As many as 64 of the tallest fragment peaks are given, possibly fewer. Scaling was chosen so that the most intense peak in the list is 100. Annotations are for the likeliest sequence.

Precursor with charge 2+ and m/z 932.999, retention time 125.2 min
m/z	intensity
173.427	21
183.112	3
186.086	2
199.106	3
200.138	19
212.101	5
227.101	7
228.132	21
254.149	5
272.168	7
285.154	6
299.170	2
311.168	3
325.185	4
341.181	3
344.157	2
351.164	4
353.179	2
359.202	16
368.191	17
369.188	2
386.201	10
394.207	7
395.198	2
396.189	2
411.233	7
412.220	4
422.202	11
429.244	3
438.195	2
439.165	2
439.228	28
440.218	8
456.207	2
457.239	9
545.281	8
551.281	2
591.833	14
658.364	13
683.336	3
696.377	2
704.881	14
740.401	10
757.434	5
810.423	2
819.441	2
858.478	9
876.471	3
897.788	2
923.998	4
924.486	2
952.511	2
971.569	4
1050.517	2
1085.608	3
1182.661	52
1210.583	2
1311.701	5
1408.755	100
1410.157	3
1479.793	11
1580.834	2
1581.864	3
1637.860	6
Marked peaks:
| m/z | ion |
|---|---|
| 199.106 | internal PE-CO |
| 200.138 | a2 |
| 212.101 | internal PN |
| 227.101 | internal PE |
| 228.132 | b2 |
| 272.168 | y2 |
| 285.154 | b3 |
| 325.185 | internal PNL |
| 359.202 | y3 |
| 368.191 | b4-H2O |
| 386.201 | b4 |
| 429.244 | a5 |
| 438.195 | internal PEPN |
| 439.228 | b5-H2O |
| 440.218 | b5-NH3 |
| 457.239 | b5 |
| 545.281 | y4 |
| 551.281 | internal PEPNL |
| 591.833 | y10++ |
| 658.364 | y5 |
| 683.336 | b7 |
| 704.881 | y12++ |
| 740.401 | y13++ |
| 757.434 | y6 |
| 810.423 | y15-H2O++ |
| 819.441 | y15++ |
| 858.478 | y7 |
| 923.998 | precursor-H2O++ |
| 924.486 | precursor-NH3++ |
| 971.569 | y8 |
| 1085.608 | y9 |
| 1182.661 | y10 |
| 1311.701 | y11 |
| 1408.755 | y12 |
| 1479.793 | y13 |
| 1580.834 | y14 |
| 1637.860 | y15 |
Candidate: NLGTAPEPNLTVLWSPR
Confidence: high, 99%
Explained intensity: 80%
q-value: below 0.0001
Neutral mass: 1863.983 Da
Residues the ladder does not order: N1-L2, P16-R17

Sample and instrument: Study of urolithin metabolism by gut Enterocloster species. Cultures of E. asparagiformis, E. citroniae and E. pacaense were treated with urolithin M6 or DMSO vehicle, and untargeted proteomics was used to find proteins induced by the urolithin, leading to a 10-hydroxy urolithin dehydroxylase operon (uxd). Experimental condition: material: cell lysate; treatment: vehicle (DMSO); time: 4 h. Protein cleavage by trypsin. The instrument used was Orbitrap Fusion.